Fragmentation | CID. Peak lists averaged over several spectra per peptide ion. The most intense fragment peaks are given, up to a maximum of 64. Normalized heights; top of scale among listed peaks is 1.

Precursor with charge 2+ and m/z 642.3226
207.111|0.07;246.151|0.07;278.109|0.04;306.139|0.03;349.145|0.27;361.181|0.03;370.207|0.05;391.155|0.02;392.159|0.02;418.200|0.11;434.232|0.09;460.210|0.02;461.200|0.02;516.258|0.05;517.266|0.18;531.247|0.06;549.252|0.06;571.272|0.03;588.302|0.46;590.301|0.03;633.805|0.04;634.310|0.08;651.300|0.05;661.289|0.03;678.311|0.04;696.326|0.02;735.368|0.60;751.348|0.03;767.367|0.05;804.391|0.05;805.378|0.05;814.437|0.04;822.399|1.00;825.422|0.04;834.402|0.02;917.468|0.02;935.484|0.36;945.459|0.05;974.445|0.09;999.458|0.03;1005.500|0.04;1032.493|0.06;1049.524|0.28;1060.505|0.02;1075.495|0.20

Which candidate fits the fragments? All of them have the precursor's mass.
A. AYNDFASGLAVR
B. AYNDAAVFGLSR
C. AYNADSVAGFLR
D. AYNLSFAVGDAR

Candidate D, AYNLSFAVGDAR. Compare the matched b and y ions: 3 for A, 3 for B, 3 for C and 13 for D.

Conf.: near certain
Marked peaks: {"246.151": "y_2", "361.181": "y_3", "418.200": "y_4", "517.266": "y_5", "588.302": "y_6", "735.368": "y_7", "822.399": "y_8", "935.484": "y_9", "1049.524": "y_10", "349.145": "b_3", "549.252": "b_5", "696.326": "b_6", "767.367": "b_7", "571.272": "y_6-NH3", "804.391": "y_8-H2O", "805.378": "y_8-NH3", "917.468": "y_9-H2O", "1032.493": "y_10-NH3", "516.258": "y_10-H2O^2+", "531.247": "b_5-H2O", "678.311": "b_6-H2O", "207.111": "a_2", "633.805": "prec-NH3^2+", "278.109": "internal-YN", "306.139": "internal-SFA"}